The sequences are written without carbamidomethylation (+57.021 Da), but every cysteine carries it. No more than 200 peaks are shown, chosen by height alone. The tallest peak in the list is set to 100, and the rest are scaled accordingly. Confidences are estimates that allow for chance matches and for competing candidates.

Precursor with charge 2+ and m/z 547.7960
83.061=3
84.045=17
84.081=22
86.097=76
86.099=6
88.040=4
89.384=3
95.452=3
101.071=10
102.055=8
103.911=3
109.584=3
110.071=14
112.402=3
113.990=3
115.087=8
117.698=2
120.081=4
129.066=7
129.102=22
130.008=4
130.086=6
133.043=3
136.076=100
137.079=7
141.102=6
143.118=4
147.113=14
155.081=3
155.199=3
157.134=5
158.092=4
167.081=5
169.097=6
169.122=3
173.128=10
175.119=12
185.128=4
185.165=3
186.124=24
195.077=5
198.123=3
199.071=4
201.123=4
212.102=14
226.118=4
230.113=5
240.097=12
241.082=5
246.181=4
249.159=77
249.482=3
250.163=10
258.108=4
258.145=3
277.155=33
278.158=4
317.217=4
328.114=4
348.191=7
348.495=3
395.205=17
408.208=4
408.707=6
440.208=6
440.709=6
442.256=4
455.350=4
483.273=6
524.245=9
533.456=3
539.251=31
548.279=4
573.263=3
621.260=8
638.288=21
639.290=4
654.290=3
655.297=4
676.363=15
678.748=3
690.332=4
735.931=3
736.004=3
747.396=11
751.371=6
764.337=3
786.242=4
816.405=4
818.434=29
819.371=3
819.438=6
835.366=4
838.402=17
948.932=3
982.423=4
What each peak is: 84.08 = imm K-NH3; 86.10 = imm L/I; 101.07 = internal AG-CO; 129.07 = internal AG; 129.10 = y1-H2O; 130.09 = y1-NH3; 136.08 = imm Y; 137.08 = imm Y iso1; 147.11 = y1; 157.13 = internal LA-CO; 185.13 = internal LA; 212.10 = internal AGT-H2O; 230.11 = internal AGT; 246.18 = y2; 249.16 = a2; 250.16 = a2 iso1; 277.16 = b2; 278.16 = b2 iso1; 317.22 = y3; 348.19 = b3; 676.36 = y7; 747.40 = y8; 818.43 = y9; 819.44 = y9 iso1
Plausible peptides:
#1 YLAAGTSNAVK (99%)
Elemental formula: C48H79N13O16
Calculated monoisotopic mass: 1093.5768 Da
Precursor error: +0.6 ppm
Share of listed intensity explained: 53%
Bond coverage: 6 of 10
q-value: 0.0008
Protein's organism: Sparus aurata
Neutral mass: 1093.577 Da
Order not shown by the fragments: Y1-L2, G5-N8

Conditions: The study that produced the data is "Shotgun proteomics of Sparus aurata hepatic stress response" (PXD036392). Organism: Sparus aurata. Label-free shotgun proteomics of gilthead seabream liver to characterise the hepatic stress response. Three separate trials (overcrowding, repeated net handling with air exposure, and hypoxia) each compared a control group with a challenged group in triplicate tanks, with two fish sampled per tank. Recorded for this sample: material: liver; trial: net handling; time: 45 days. Protein digestion was performed with trypsin. The instrument used was Q Exactive.